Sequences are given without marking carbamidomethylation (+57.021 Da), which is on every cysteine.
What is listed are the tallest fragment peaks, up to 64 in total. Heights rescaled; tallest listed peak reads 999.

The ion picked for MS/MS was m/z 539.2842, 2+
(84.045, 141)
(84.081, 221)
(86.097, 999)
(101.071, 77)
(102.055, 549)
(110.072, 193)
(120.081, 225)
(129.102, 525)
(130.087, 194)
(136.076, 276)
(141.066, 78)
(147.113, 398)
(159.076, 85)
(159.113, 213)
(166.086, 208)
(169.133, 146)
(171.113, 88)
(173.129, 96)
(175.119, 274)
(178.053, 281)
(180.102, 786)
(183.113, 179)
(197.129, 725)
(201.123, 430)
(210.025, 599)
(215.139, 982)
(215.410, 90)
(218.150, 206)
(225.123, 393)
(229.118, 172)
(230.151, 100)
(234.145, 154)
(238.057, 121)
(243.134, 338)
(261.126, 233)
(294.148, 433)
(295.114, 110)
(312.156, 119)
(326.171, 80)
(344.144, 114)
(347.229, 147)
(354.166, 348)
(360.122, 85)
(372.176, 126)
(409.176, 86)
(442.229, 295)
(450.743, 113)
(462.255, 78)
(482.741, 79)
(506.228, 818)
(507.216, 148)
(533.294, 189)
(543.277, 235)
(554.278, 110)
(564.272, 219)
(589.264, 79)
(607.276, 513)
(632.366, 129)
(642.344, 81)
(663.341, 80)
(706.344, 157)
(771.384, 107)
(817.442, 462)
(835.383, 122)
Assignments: 147.113 (y1 +K); 234.145 (y2 +S); 347.229 (y3 +L); 462.255 (y4 +D); 533.294 (y5 +A); 632.366 (y6 +V); 817.442 (y8 +GQ); 482.741 (y9(2+) +M(+15.99)); 261.126 (b2 +LM(+15.99)); 129.102 (y1-H2O); 130.087 (y1-NH3); 450.743 (y9-CH4SO(2+)); 197.129 (b2-CH4SO); 84.045 (imm Q-NH3); 84.081 (imm K-NH3); 86.097 (imm L/I); 101.071 (imm Q)
Assignment: LM(+15.99)GQVADLSK [99%]
Chemical formula: C45H80N12O16S | Theoretical neutral mass: 1076.5536 Da | Error: +0.2 ppm | Matched intensity: 30% | Bonds covered: 8 of 9 | Species: Ectocarpus siliculosus | Precursor neutral mass: 1076.554 Da | Order taken from the database: G3-Q4

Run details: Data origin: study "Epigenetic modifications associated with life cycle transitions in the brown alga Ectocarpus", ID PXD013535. Origin (species): Ectocarpus siliculosus. The sample: strain: Ec32; material: histones from isolated nuclei; extract: acid-extracted histones, SDS-PAGE gel band, protease digest. The proteins underwent trypsin digestion. Instrument and fragmentation method: Q Exactive HF-X, HCD.